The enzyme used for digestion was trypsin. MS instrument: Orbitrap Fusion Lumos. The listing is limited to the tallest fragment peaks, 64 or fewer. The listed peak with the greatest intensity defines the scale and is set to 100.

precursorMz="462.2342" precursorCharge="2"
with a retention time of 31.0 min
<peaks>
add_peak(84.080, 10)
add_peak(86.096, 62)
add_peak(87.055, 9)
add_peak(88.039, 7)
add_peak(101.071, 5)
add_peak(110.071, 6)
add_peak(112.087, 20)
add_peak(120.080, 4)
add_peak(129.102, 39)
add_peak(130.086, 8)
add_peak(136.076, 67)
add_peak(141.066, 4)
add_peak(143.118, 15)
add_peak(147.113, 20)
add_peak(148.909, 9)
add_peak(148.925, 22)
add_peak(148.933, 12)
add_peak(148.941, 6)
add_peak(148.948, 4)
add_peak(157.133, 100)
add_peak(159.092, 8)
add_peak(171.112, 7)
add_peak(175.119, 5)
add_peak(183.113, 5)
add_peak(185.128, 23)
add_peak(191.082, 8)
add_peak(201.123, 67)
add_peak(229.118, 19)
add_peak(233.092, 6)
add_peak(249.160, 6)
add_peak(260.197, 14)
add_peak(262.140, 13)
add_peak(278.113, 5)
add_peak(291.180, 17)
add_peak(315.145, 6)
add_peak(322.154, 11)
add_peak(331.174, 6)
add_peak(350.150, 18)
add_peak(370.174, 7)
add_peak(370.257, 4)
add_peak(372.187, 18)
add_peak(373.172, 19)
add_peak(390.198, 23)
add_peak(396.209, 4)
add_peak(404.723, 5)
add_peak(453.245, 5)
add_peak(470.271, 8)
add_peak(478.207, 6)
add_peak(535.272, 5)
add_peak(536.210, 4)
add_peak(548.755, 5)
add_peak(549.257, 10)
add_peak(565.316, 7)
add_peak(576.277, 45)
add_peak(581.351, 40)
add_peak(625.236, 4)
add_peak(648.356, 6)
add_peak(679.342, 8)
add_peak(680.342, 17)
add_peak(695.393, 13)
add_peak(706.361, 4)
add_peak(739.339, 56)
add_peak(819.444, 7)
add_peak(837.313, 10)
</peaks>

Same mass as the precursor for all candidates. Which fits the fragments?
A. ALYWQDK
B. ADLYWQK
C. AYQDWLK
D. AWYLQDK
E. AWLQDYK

ALYWQDK (A).

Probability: 99%
Fragment assignments: 157.133: a2, 136.076: imm. Y, 86.096: imm. L/I, 739.339: y5, 576.277: y4, 129.102: y1-H2O, 390.198: y3, 185.128: b2, 147.113: y1, 373.172: y3-NH3, 372.187: y3-H2O, 350.150: internal YW, 262.140: y2, 322.154: internal YW-CO, 84.080: imm. K-NH3, 130.086: y1-NH3, 159.092: imm. W, 370.174: y5^2, 88.039: imm. D, 478.207: internal YWQ, 315.145: internal WQ, 101.071: imm. Q